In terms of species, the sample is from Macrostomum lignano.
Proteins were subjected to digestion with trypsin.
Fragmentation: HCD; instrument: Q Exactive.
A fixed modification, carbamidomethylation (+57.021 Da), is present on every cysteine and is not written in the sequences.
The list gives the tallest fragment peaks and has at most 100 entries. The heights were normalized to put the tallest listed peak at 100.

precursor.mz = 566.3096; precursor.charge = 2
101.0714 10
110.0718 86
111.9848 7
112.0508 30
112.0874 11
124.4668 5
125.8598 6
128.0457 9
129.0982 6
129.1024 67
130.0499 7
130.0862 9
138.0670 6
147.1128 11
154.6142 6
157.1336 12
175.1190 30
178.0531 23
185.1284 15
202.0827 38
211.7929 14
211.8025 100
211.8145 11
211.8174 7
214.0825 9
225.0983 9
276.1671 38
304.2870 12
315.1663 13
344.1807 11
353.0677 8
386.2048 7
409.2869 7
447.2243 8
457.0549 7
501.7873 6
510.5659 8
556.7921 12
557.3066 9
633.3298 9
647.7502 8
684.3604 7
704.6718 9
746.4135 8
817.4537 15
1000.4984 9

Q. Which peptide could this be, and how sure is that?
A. SNLAINKDTR
Confidence: confident

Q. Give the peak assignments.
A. 175.1190 y1 | 276.1671 y2 | 633.3298 y5 | 746.4135 y6 | 817.4537 y7 | 202.0827 b2 | 315.1663 b3 | 386.2048 b4 | 557.3066 precursor-H2O²⁺ | 112.0874 imm(R-NH3)

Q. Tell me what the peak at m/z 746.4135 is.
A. The annotation at m/z 746.4135 is y6, which stands for the last 6 residues (INKDTR), charge 1+.

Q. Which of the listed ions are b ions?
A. b2, b3 and b4.